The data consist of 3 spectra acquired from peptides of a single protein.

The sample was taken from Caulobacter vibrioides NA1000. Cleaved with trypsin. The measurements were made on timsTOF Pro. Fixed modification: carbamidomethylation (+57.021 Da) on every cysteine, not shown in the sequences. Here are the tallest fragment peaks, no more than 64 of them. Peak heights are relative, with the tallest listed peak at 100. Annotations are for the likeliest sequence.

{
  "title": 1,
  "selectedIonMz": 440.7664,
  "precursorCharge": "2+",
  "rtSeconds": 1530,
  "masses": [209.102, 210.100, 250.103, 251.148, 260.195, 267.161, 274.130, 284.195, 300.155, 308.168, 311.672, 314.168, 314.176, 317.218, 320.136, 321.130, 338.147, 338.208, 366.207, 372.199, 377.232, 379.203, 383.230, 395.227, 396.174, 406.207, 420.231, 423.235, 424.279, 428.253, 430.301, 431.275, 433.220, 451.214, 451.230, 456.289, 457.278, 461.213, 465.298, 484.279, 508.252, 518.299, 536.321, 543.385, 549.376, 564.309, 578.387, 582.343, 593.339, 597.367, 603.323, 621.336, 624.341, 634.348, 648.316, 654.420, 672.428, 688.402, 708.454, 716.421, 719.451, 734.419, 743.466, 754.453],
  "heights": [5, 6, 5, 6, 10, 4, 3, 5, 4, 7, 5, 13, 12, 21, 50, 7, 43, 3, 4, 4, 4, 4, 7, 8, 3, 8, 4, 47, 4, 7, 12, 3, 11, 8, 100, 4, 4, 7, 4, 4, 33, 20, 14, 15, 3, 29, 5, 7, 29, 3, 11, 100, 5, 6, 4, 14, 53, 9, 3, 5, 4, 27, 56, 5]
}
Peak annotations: 260.20 y2 +LK | 317.22 y3 +G | 430.30 y4 +I | 543.39 y5 +L | 672.43 y6 +E | 743.47 y7 +A | 209.10 b2 +HA | 338.15 b3 +E | 451.23 b4 +L | 564.31 b5 +I | 621.34 b6 +G | 734.42 b7 +L | 654.42 y6-H2O | 320.14 b3-H2O | 433.22 b4-H2O | 603.32 b6-H2O | 423.24 a4 | 536.32 a5 | 593.34 a6 | 284.20 LIG internal | 314.17 AEL internal
Suggested sequence: HAELIGLK (99%)

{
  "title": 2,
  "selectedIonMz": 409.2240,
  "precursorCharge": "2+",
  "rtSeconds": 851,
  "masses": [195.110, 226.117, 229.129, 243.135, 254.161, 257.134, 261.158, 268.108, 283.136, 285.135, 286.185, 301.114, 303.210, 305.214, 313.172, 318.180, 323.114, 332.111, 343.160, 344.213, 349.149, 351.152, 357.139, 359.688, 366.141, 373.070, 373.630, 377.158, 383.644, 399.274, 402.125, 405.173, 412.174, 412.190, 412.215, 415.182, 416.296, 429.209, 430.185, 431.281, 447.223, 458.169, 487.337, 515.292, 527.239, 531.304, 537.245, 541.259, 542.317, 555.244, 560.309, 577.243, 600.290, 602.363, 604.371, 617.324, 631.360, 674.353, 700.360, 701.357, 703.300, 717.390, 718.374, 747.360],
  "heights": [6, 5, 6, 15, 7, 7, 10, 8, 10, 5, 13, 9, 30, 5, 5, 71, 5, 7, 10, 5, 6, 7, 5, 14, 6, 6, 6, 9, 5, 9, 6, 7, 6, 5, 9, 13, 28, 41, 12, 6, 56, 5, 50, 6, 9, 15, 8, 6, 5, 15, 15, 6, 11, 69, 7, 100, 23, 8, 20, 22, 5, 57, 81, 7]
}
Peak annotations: 261.16 y2 +NK | 318.18 y3 +G | 447.22 y4 +E | 560.31 y5 +I | 617.32 y6 +G | 718.37 y7 +T | 359.69 y7^2 | 429.21 y4-H2O | 600.29 y6-NH3 | 700.36 y7-H2O | 701.36 y7-NH3 | 243.14 IE internal | 301.11 EGN internal
Suggested sequence: VTGIEGNK (99%)

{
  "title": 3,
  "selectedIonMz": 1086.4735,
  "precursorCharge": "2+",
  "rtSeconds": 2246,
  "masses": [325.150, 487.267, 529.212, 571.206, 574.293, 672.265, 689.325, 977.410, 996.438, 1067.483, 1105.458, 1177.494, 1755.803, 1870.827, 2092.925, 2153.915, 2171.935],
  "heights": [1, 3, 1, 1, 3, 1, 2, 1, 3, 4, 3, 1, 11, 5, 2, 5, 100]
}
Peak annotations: 487.27 y4 | 574.29 y5 +S | 689.33 y6 +D | 996.44 y9 +GSY | 1067.48 y10 +A | 1755.80 y17 | 1870.83 y18 +D | 672.27 b6 | 977.41 b9 +SAF | 1105.46 b10 +Q | 2171.94 prec
Suggested sequence: WDDPGTSAFQAGSYDSPGWK (99%)

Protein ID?
DNA 3'-5' helicase (uvrD, A0A0H3C7U0).

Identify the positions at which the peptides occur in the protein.
HAELIGLK (135-142), WDDPGTSAFQAGSYDSPGWK (692-711), VTGIEGNK (777-784).

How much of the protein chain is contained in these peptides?
The peptides include 36 of the 805 residues of the protein (4%).